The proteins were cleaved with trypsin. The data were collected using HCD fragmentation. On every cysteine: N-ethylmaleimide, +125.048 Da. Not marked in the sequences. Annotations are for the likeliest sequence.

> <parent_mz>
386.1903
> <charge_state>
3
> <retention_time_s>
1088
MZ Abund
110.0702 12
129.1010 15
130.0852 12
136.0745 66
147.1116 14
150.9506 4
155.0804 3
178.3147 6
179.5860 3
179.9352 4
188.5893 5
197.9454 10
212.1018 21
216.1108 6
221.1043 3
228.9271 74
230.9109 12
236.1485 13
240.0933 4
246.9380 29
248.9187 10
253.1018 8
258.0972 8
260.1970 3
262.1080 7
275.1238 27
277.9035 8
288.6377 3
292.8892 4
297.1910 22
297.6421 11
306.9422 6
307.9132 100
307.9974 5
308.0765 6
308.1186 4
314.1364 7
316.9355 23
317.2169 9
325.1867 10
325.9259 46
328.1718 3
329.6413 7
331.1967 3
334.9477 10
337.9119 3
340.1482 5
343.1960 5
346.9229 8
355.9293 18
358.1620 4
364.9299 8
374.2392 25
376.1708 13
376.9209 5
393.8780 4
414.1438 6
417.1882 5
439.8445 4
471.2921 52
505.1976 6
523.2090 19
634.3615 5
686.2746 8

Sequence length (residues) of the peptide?
10 amino acid residues.

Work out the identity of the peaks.
147.1116 -> y1; 260.1970 -> y2; 317.2169 -> y3; 374.2392 -> y4; 471.2921 -> y5; 236.1485 -> y5^2; 634.3615 -> y6; 275.1238 -> b2; 376.1708 -> b3; 188.5893 -> b3^2; 523.2090 -> b4; 262.1080 -> b4^2; 686.2746 -> b5; 129.1010 -> y1-H2O; 130.0852 -> y1-NH3; 358.1620 -> b3-H2O; 179.5860 -> b3-H2O^2; 505.1976 -> b4-H2O; 253.1018 -> b4-H2O^2; 212.1018 -> int PGG; 325.1867 -> int PGGL; 110.0702 -> H immonium; 136.0745 -> Y immonium

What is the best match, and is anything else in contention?
HHTM[Oxidation]YPGGLK 0.99

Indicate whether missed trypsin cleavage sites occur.
No, none.

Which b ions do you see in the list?
b2, b3, b4 and b5.